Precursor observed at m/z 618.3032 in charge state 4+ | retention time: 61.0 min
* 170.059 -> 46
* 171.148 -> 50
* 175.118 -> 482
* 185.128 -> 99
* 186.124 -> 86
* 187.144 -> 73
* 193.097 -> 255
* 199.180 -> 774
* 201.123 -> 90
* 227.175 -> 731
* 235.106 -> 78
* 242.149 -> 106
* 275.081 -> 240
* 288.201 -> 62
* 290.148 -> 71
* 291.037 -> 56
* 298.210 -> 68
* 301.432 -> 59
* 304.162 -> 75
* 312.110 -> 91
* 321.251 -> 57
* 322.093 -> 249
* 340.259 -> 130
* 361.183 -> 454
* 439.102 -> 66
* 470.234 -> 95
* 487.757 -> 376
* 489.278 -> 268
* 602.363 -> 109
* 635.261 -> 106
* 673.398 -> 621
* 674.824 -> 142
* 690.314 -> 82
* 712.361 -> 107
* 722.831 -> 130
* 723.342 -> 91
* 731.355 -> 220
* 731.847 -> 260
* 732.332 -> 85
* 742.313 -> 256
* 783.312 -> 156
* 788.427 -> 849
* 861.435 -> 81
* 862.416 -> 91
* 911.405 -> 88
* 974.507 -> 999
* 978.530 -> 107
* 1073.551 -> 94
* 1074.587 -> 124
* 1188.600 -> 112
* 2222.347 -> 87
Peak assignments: 175.118 is y1, 185.128 is int(LA), 199.180 is a2, 227.175 is b2, 242.149 is int(LAG), 275.081 is int(NC[Carbamidomethyl]), 290.148 is y2, 298.210 is int(LLA), 340.259 is b3, 361.183 is y3, 487.757 is y8^2, 489.278 is y4, 602.363 is y5, 673.398 is y6, 674.824 is y11^2, 722.831 is y12-H2O^2, 731.847 is y12^2, 788.427 is y7, 861.435 is b8, 911.405 is y15-H2O^2, 974.507 is y8, 1188.600 is y10
Call: LLLAGYDDFNC[Carbamidomethyl]N[Deamidated]VWDALKADR - 50%; LLLAGYDDFNC[Carbamidomethyl]NVWDALKADR with an M+1 precursor - 40%
Either deamidation, or the instrument picked a heavier isotope.
Protein: Guanine nucleotide-binding protein G(I)/G(S)/G(T) subunit beta-1 (GNB1, P62873) | Protein positions: 284-304 | Species: Homo sapiens

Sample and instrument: Sample source (organism): Homo sapiens. Sample conditions: material: extracellular vesicles from monocyte-derived macrophages. Protease for the digest: trypsin. MS2 fragmentation method: HCD.